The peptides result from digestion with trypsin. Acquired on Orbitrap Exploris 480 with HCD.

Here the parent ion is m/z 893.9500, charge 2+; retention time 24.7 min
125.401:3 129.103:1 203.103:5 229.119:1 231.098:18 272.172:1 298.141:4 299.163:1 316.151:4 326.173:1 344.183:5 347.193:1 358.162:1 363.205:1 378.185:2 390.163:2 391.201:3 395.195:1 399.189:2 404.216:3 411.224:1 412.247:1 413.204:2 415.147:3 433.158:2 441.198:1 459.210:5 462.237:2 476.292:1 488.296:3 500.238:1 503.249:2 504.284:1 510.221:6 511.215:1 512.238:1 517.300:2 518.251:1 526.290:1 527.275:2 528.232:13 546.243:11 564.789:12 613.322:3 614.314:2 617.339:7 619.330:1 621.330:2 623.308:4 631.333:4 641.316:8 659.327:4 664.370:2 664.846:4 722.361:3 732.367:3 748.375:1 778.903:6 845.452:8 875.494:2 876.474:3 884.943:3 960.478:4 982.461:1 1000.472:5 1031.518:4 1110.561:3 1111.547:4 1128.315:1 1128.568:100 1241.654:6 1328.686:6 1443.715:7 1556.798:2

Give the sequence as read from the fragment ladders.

At charge 2+, a precursor m/z of 893.9500 gives a neutral mass of 1785.885 Da.

y series from the C-terminal end, starting value H2O + H+ (19.018):
y(n) 488.296: +469.278 = residues not identified by this step
y(n) 617.339: +129.043 = E
y(n) 732.367: +115.028 = D
y(n) 845.452: +113.085 = L/I
y(n) 960.478: +115.026 = D
y(n) 1031.518: +71.040 = A
y(n) 1128.568: +97.050 = P
y(n) 1241.654: +113.086 = L/I
y(n) 1328.686: +87.032 = S
y(n) 1443.715: +115.029 = D
y(n) 1556.798: +113.083 = L/I
Delta (MH+ - last y): 230.09 = a gap that may be E + T, or M + V (this step gives no order)

From a start of one proton (1.007), the b ions read from the N-terminal end:
b2 231.098: +230.091 = a gap that may be E + T, or M + V (this step gives no order)
b3 344.183: +113.085 = L/I
b4 459.210: +115.027 = D
b5 546.243: +87.033 = S
b6 659.327: +113.084 = L/I

Reading, N- to C-terminus: (230.091 Da)LDSLPADLDE(469.278 Da) (unresolved stretches are given as masses). I and L are not distinguished.

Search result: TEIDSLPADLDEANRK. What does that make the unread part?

230.091 Da is TE, whose residues add up to 230.090.
469.278 Da is ANRK, whose residues add up to 469.276.
Calculated mass 1785.874 Da; observed 1785.885 Da.

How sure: 99%
Assignments: 129.103 is y1-H2O; 203.103 is a2; 229.119 is int. ID; 231.098 is b2; 298.141 is int. IDS-H2O; 316.151 is int. IDS; 326.173 is b3-H2O; 344.183 is b3; 358.162 is int. EID; 413.204 is int. DSLP; 441.198 is b4-H2O; 459.210 is b4; 488.296 is y4; 512.238 is int. PADLD; 518.251 is a5; 528.232 is b5-H2O; 546.243 is b5; 564.789 is y10++; 617.339 is y5; 621.330 is y11++; 631.333 is a6; 641.316 is b6-H2O; 659.327 is b6; 664.846 is y12++; 722.361 is y13++; 732.367 is y6; 778.903 is y14++; 845.452 is y7; 884.943 is parent-H2O++; 960.478 is y8; 1031.518 is y9; 1110.561 is y10-H2O; 1111.547 is y10-NH3; 1128.568 is y10; 1241.654 is y11; 1328.686 is y12; 1443.715 is y13; 1556.798 is y14